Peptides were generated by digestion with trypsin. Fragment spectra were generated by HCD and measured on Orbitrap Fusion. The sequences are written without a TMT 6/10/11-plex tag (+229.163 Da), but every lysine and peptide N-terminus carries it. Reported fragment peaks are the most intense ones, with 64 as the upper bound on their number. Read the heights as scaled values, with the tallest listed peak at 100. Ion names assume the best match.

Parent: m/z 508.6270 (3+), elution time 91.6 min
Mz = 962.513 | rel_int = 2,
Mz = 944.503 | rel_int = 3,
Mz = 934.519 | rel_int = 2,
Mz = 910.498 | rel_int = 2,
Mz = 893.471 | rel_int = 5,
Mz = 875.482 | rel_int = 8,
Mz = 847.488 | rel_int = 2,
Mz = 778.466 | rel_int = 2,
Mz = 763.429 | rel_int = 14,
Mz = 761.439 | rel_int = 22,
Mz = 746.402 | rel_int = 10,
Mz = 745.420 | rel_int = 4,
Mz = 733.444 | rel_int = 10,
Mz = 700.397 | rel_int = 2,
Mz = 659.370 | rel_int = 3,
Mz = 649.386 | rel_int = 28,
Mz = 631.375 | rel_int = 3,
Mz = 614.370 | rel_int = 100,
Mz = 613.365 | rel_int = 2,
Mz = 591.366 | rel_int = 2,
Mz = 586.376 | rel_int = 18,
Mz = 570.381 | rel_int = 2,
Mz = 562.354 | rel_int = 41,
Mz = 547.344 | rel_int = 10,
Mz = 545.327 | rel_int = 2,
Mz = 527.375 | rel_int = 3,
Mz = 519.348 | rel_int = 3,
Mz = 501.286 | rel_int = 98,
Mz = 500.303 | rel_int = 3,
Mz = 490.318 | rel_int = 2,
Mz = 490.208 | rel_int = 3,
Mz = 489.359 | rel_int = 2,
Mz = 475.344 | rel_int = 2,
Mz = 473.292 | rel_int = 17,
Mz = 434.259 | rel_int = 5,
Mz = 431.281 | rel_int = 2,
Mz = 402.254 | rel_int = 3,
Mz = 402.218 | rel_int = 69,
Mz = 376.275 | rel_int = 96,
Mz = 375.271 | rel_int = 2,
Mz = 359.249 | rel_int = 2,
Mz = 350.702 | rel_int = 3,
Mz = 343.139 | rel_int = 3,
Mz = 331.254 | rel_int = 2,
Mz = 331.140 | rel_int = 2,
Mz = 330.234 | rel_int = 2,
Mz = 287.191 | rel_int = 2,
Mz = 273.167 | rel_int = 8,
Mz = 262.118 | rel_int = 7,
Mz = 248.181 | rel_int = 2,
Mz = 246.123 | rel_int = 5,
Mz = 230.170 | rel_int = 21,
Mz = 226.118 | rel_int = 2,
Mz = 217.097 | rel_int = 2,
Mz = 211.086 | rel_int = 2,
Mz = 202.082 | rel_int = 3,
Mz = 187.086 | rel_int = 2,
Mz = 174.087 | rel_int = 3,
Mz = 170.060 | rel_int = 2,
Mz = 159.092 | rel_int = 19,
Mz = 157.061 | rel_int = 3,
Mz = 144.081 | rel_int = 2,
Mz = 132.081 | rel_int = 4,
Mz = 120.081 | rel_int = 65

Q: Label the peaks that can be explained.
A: 376.275 -> y1 +K | 562.354 -> y2 +W | 649.386 -> y3 +S | 763.429 -> y4 +N | 910.498 -> y5 +F | 287.191 -> b1 +G | 402.218 -> b2 +D | 501.286 -> b3 +V | 614.370 -> b4 +L | 761.439 -> b5 +F | 875.482 -> b6 +N | 962.513 -> b7 +S | 359.249 -> y1-NH3 | 545.327 -> y2-NH3 | 273.167 -> y2-NH3++ | 631.375 -> y3-H2O | 745.420 -> y4-H2O | 746.402 -> y4-NH3 | 893.471 -> y5-NH3 | 944.503 -> b7-H2O | 473.292 -> a3 | 586.376 -> a4 | 733.444 -> a5 | 847.488 -> a6 | 934.519 -> a7 | 174.087 -> internal NS-CO | 202.082 -> internal NS | 262.118 -> internal FN | 120.081 -> F immonium | 159.092 -> W immonium | 230.170 -> whole tag

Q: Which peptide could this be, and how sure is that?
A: {"GDVLFNSWK": "99%"}